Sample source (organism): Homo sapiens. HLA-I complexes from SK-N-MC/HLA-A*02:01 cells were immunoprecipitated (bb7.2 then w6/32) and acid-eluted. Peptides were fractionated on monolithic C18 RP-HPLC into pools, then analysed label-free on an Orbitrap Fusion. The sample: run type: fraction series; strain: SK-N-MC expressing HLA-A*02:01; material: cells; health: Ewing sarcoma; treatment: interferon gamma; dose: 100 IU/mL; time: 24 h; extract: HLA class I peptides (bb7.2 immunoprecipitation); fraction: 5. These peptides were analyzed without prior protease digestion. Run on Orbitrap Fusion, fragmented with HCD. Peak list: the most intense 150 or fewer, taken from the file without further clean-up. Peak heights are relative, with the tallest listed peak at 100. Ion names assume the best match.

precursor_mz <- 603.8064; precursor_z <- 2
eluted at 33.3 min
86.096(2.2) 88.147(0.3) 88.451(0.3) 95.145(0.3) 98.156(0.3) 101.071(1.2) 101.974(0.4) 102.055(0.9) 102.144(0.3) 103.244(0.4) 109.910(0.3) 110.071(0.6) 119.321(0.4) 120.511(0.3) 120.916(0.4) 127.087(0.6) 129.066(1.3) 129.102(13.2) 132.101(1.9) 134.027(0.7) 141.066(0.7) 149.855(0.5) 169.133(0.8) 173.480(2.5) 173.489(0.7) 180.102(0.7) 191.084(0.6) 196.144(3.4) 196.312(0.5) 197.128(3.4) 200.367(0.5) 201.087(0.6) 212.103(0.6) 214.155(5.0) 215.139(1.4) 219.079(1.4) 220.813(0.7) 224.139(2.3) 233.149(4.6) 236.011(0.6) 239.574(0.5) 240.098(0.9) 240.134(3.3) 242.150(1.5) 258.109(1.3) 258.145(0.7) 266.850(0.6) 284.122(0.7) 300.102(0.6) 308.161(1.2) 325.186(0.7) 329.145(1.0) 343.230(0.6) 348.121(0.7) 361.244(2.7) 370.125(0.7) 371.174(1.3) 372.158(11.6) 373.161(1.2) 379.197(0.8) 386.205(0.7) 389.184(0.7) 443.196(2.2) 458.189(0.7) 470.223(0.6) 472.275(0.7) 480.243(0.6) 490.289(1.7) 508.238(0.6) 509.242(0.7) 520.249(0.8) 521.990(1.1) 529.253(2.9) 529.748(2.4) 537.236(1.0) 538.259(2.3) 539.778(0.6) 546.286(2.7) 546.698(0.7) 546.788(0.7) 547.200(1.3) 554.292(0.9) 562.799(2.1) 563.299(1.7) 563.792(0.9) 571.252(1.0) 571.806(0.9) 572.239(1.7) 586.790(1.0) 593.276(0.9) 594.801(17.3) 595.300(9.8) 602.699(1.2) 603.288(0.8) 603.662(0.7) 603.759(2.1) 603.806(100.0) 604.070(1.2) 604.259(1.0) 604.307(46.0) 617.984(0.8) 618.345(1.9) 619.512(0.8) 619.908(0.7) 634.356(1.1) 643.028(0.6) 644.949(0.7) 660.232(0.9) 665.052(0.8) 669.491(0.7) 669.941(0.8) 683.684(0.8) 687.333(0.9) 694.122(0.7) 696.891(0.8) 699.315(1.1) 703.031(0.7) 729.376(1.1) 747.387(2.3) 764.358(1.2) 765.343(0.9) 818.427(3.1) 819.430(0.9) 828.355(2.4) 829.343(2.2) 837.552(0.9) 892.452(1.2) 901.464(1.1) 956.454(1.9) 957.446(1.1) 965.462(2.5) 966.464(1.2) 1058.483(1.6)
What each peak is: 132.10 y1 +L | 233.15 y2 +T | 361.24 y3 +K | 490.29 y4 +E | 618.35 y5 +Q | 747.39 y6 +E | 818.43 y7 +A | 965.46 y8 +M(ox) | 539.78 y9++ +L | 242.15 b2 +QL | 389.18 b3 +M(ox) | 538.26 b9++ | 215.14 y2-H2O | 343.23 y3-H2O | 472.28 y4-H2O | 729.38 y6-H2O | 901.46 y8-CH4SO | 224.14 b2-H2O | 325.19 b3-CH4SO | 371.17 b3-H2O | 372.16 b3-NH3 | 443.20 b4-NH3 | 571.25 b5-H2O | 572.24 b5-NH3 | 699.32 b6-H2O | 828.36 b7-H2O | 829.34 b7-NH3 | 956.45 b8-H2O | 1058.48 b9-NH3 | 529.25 b9-H2O++ | 529.75 b9-NH3++ | 101.07 a1 | 214.16 a2 | 571.81 p-CH4SO++ | 594.80 p-H2O++ | 603.81 p++ | 191.08 internal M(ox)A-CO | 201.09 internal AE | 219.08 internal M(ox)A | 240.10 internal EQ-H2O | 240.13 internal EK-H2O | 258.11 internal EQ | 258.15 internal EK | 329.15 internal AEQ | 348.12 internal M(ox)AE | 386.21 internal QEK | 458.19 internal AEQE | 86.10 L/I immonium | 102.06 E immonium | 373.16 b3-NH3 M+1 | 595.30 p-H2O++ M+1 | 604.31 p++ M+1 | 819.43 y7 M+1 | 966.46 y8 M+1
Top hit: QLM(ox)AEQEKTL
Reliability: 0.99
PTMs: oxidation on M3
Molecular formula: C50H87N13O19S
Calculated monoisotopic mass: 1205.5962 Da
Mass error: +1.7 ppm
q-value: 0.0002
Source protein: Guanylate-binding protein 2 (GBP2, P32456)
Position in protein: 539-548
Residues whose order the peaks leave open: none